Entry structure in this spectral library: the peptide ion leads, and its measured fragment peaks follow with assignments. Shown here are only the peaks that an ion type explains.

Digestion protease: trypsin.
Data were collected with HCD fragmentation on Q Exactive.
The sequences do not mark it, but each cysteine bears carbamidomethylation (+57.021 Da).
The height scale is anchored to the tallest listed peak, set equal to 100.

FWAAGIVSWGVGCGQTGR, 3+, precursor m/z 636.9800
133.043; 14% imm(C(cam))
158.092; 9% y1-NH3
159.092; 100% imm(W)
175.119; 33% y1
200.103; 8% int. AAG
232.140; 12% y2
242.150; 9% int. AGI
306.160; 22% a2
313.186; 8% int. AAGI
331.141; 7% y6-NH3²⁺
333.189; 11% y3
334.155; 21% b2
405.193; 9% b3
461.244; 8% y4
518.269; 30% y5
618.340; 7% a6
646.334; 12% b6
678.299; 20% y6
735.320; 78% y7
834.388; 16% y8
891.411; 38% y9
Assignment confidence: very strong, 99%

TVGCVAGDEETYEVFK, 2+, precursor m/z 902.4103
129.066; 5% int. AG
129.102; 45% y1-H2O
130.086; 30% y1-NH3
133.043; 58% imm(C(cam))
136.076; 14% imm(Y)
143.118; 6% int. VA-CO
147.113; 43% y1
171.113; 8% int. VA
173.129; 100% a2
183.113; 4% b2-H2O
190.065; 9% int. GC-CO
201.124; 36% b2
218.060; 35% int. GC
232.111; 10% int. CV-CO
240.134; 4% b3-H2O
245.077; 3% int. DE
258.145; 8% b3
260.107; 2% int. CV
293.114; 2% int. YE
294.181; 34% y2
317.128; 14% int. VGC
390.181; 4% a4
400.165; 4% b4-H2O
418.175; 6% b4
786.403; 2% y6
1216.545; 4% y10
1287.575; 6% y11
Assignment confidence: very strong, 99%

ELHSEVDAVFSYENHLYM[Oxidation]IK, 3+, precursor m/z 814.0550
215.139; 93% a2
260.197; 34% y2
286.140; 55% int. VDA
316.150; 13% int. SEV
326.135; 14% int. EVD-H2O
343.234; 24% y3-CH4SO
344.146; 17% int. EVD
354.141; 18% int. HSE
362.182; 62% b3-H2O
380.193; 100% b3
407.231; 23% y3
449.215; 20% b4-H2O
467.225; 22% b4
506.298; 32% y4-CH4SO
570.297; 31% y4
578.260; 30% b5-H2O
596.268; 17% b5
619.382; 18% y5-CH4SO
677.324; 15% b6-H2O
683.381; 22% y5
792.351; 29% b7-H2O
810.364; 19% b7
820.440; 14% y6
863.389; 23% b8-H2O
870.485; 12% y7-CH4SO
881.399; 45% b8
962.461; 14% b9-H2O
980.467; 22% b9
1313.619; 13% y10
Assignment confidence: very strong, 99%

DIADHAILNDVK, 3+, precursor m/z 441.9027
110.072; 28% imm(H)
129.102; 29% y1-H2O
130.086; 20% y1-NH3
147.113; 31% y1
181.108; 2% y3²⁺
201.123; 100% a2
209.103; 6% int. HA
225.098; 2% int. DH-CO
228.171; 4% y2-H2O
229.118; 5% b2
230.077; 3% int. ND
246.181; 23% y2
253.093; 5% int. DH
322.187; 1% int. HAI
324.130; 16% int. ADH
343.161; 5% int. LND
395.167; 13% int. ADHA
455.262; 8% y8²⁺
475.252; 2% y4
512.776; 2% y9²⁺
539.288; 2% y10-H2O²⁺
548.294; 5% y10²⁺
588.338; 5% y5
701.420; 4% y6
772.456; 5% y7
Assignment confidence: very strong, 99%

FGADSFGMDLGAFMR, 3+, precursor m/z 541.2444
112.087; 2% imm(R-NH3)
120.081; 100% imm(F)
129.066; 6% int. GA
158.092; 6% y1-NH3
161.074; 6% int. GM-CO
171.113; 4% int. LG
175.119; 26% y1
177.102; 4% a2
189.069; 6% int. GM
191.118; 1% int. AF-CO
201.123; 11% int. DL-CO
203.066; 2% int. DS
205.097; 12% b2
207.113; 5% int. SF-CO
217.097; 3% int. SF-H2O
219.113; 1% int. AF
229.118; 3% int. DL
235.108; 5% int. SF
242.150; 1% int. LGA
244.093; 3% int. GAD
247.075; 4% int. MD
251.122; 4% int. FM-CO
256.093; 1% int. ADS-H2O
274.103; 1% int. ADS
276.134; 10% b3
279.116; 1% int. FM
286.140; 1% int. DLG
289.133; 11% y2-NH3
292.129; 3% int. SFG
304.096; 5% int. GMD
306.159; 8% y2
331.125; 2% int. GADS
391.162; 7% b4
407.156; 1% int. DSFG
436.202; 3% y3-NH3
451.165; 2% int. FGMD
453.228; 9% y3
460.183; 2% b5-H2O
478.192; 4% b5
524.265; 7% y4
581.287; 38% y5
694.373; 6% y6
809.396; 4% y7
Assignment confidence: very strong, 99%